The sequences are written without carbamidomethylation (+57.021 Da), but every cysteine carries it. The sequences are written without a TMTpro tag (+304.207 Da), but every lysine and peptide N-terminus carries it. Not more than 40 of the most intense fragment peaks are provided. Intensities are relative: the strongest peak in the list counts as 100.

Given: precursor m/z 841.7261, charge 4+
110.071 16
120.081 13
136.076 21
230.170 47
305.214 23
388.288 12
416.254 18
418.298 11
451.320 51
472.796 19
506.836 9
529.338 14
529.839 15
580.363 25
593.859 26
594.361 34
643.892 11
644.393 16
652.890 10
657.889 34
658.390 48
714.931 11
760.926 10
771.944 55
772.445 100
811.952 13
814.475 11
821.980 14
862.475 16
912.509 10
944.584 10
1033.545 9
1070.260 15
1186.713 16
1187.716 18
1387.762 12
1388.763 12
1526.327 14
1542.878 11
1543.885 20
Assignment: RIQEIIEQLDVTTSEYEKEK
Estimated confidence: very strong
PTMs: only the fixed ones
Molecular formula: C130[13C]21H250N30[15N]6O48
Monoisotopic mass: 3362.8755 Da
Precursor error: -0.1 ppm
Intensity explained: 68%
Bond coverage: 11 of 19
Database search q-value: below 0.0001
Taxon: Homo sapiens
Residues whose order the peaks leave open: R1-E4, L9-D10, V11-T13, S14-E15, Y16-E17
Annotation:
| m/z | ion |
|---|---|
| 451.320 | y1 |
| 580.363 | y2 |
| 506.836 | y3++ |
| 652.890 | y5++ |
| 760.926 | y7++ |
| 416.254 | b4++ |
| 944.584 | b5 |
| 472.796 | b5++ |
| 529.338 | b6++ |
| 1186.713 | b7 |
| 593.859 | b7++ |
| 657.889 | b8++ |
| 1542.878 | b10 |
| 771.944 | b10++ |
| 814.475 | b4-NH3 |
| 136.076 | imm(Y) |
| 305.214 | cleaved tag |
| 529.839 | b6++ 13C |
| 594.361 | b7++ 13C |
| 658.390 | b8++ 13C |
| 772.445 | b10++ 13C |
| 1187.716 | b7 13C |

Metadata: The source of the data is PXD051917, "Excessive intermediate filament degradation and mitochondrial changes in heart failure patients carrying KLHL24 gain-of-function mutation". The sample derives from Homo sapiens. Peptides were produced with trypsin as the protease. Acquired on Orbitrap Exploris 480 with HCD.